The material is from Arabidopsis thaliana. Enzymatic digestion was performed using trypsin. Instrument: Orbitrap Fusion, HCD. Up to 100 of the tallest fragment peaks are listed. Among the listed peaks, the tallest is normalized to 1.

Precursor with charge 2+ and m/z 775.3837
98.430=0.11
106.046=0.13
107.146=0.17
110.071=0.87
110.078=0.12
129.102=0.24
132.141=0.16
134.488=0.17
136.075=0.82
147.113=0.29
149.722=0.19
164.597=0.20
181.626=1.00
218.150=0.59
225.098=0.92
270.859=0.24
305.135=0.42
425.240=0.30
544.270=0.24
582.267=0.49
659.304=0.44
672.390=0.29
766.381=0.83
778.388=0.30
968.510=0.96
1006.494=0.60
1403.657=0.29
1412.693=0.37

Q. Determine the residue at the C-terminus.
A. Lysine (K)

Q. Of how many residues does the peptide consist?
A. Length: 13 residues.

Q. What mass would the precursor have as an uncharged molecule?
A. 1548.753 Da, found by subtracting 1.00728 from the m/z and multiplying the difference by 2.

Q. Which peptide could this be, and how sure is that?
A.
1) HSQTQPVIDYYAK	99%

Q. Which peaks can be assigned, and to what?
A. 110.07: immonium H, 129.10: y1-H2O, 136.08: immonium Y, 147.11: y1, 218.15: y2, 225.10: b2, 425.24: int. PVID, 544.27: y4, 582.27: b5, 659.30: y5, 766.38: precursor-H2O²⁺, 778.39: b7, 968.51: y8, 1006.49: b9, 1403.66: b12, 1412.69: y12

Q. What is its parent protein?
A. Adenylate kinase 4 (ADK1, O82514), residues 209 to 221 (shared; other genes: 2).